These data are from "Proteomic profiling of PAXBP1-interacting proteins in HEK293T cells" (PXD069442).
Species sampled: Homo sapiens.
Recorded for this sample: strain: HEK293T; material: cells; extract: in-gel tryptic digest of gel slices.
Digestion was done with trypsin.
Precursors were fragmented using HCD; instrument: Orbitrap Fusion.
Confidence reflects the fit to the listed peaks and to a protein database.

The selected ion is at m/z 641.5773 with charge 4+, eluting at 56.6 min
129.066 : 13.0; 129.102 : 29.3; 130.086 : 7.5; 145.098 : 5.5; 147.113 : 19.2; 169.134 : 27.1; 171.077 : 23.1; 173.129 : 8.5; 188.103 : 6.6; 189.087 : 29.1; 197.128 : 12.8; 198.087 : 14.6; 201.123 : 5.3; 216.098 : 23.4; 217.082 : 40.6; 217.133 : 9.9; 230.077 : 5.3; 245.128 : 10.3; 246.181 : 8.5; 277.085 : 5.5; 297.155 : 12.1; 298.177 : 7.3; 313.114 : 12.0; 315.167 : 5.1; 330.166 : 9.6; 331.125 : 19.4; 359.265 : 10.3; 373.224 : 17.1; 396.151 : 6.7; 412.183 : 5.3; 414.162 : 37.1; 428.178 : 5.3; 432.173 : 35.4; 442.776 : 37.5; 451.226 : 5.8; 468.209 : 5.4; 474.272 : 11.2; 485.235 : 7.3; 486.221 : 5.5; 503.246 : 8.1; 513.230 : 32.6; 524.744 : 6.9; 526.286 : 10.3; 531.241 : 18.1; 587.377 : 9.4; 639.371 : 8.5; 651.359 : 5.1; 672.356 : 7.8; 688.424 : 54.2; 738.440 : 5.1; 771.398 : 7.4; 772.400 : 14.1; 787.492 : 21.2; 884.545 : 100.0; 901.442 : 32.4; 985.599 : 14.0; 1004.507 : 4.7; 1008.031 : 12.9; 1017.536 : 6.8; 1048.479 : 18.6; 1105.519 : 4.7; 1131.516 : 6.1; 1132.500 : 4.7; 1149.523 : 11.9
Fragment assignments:
  147.113 y1 +K
  246.181 y2 +V
  359.265 y3 +L
  587.377 y5 +ID
  688.424 y6 +T
  787.492 y7 +V
  884.545 y8 +P
  442.776 y8^2+
  985.599 y9 +T
  217.082 b2 +TD
  331.125 b3 +N
  432.173 b4 +T
  531.241 b5 +V
  1004.507 b9
  129.102 y1-18
  130.086 y1-17
  771.398 y14-18^2+
  1008.031 y18-18^2+
  313.114 b3-18
  414.162 b4-18
  513.230 b5-18
  189.087 a2
  503.246 a5
  169.134 int VP-28
  173.129 int TV-28
  188.103 int NT-28
  197.128 int VP
  198.087 int NT-18
  201.123 int TV
  216.098 int NT
  217.133 int PF-28
  230.077 int DN
  245.128 int PF
  277.085 int EM[Oxidation]
  297.155 int NTV-18
  298.177 int TVP
  315.167 int NTV
  330.166 int TID
  373.224 int PFK
  428.178 int PSNE
  474.272 int PFKT
  526.286 int PVTID
  639.371 int PVTIDL
Peptide matches: {"TDNTVPFKTPSNEM[Oxidation]TPVTIDLVK": "99%"}
Formula: C112H183N27O39S
Mass error: -3.4 ppm
Matched intensity: 80%
Backbone bonds with an ion: 13 of 22
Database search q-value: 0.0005
Source protein: PAX3- and PAX7-binding protein 1 (PAXBP1, Q9Y5B6)
Measured neutral mass: 2562.280 Da
Order not fixed by the main ion series: T1-D2, P6-T9, P10-M14, I19-D20